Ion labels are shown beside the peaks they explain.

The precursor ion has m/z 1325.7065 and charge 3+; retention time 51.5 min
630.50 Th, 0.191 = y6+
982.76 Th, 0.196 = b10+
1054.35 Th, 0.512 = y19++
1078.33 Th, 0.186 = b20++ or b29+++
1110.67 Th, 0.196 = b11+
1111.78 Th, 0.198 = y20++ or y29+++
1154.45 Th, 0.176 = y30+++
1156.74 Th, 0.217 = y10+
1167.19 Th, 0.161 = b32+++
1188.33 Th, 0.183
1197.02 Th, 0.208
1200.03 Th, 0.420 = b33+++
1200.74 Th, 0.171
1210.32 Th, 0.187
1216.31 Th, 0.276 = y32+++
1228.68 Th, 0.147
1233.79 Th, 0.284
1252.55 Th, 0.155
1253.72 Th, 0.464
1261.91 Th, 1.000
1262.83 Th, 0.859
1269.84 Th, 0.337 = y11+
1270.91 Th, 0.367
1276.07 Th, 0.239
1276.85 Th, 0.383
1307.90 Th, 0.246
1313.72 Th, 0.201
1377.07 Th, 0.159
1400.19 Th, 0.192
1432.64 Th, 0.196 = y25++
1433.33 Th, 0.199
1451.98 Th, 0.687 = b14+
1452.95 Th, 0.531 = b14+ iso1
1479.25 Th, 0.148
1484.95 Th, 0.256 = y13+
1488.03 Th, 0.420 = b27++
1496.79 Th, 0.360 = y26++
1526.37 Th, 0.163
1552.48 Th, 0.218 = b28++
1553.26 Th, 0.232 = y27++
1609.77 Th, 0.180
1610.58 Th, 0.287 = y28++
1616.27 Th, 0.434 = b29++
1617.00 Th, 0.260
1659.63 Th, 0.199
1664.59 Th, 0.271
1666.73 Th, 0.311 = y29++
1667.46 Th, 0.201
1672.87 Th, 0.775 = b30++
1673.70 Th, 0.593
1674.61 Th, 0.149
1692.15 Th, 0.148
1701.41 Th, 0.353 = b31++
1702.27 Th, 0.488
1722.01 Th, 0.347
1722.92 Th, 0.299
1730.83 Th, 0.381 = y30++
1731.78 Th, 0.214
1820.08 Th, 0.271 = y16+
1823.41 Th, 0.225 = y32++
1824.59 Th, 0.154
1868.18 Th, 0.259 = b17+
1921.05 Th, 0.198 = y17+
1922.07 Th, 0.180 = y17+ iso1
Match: GSALGKQLNLKLLDN(+0.98)WDSVTSTFSKLREQLGPVTQE isolated at M+1 85%
Modifications: deamidation on N15; Elemental formula: C175H285N47O58; Monoisotopic mass: 3973.0797 Da; Explained intensity: 50%; Bond coverage: 21 of 35; Protein: Apolipoprotein A-I (APOA1, P02647); Protein's organism: Homo sapiens; Precursor neutral mass: 3974.098 Da (M+1 peak)

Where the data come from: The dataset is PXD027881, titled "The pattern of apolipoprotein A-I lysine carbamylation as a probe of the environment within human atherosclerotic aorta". The origin of the sample is Homo sapiens. The protease here was Glu-C. Note that the data were acquired on Orbitrap Fusion Lumos with CID fragmentation. Fragment m/z values are accurate only to about 0.5.